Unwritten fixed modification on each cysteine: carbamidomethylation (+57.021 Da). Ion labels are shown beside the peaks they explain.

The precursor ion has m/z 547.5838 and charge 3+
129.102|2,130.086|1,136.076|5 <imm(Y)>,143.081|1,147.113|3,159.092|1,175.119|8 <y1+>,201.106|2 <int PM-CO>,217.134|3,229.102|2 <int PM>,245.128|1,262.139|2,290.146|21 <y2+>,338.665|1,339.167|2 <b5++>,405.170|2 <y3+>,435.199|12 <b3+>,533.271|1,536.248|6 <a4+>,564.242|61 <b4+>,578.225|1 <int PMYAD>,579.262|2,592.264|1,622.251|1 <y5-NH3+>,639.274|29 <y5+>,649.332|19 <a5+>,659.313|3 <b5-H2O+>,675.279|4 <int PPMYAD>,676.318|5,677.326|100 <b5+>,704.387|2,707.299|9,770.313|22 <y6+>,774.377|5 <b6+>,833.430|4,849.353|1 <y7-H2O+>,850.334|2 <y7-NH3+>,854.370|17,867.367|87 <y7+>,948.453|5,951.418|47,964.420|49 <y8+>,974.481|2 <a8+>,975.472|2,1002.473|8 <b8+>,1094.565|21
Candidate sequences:
1) RYDELPPMYADDR: almost certain
Chemical formula: C71H105N19O24S; Calculated monoisotopic mass: 1639.7301 Da; Precursor mass error: -0.3 ppm; Matched intensity: 78%; Cleavages seen: 9 of 12; Protein match: RNA-binding protein 4.1-like isoform X1 (LOC113504925, A0A7E5WR67); Location: 194-206; Organism: Trichoplusia ni; Order not fixed by the main ion series: R1-D3, Y9-A10

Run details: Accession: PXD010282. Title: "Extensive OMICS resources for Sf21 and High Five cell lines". The study's record names Spodoptera frugiperda and Trichoplusia ni. Conditions of this sample: strain: High Five; material: cells; extract: tryptic peptides, high pH reversed-phase prefractionated; method: MaxQuant Andromeda peak list, HCD FTMS. Peptides were generated by digestion with trypsin. Fragments with a clear isotope pattern were recalculated as singly charged ions.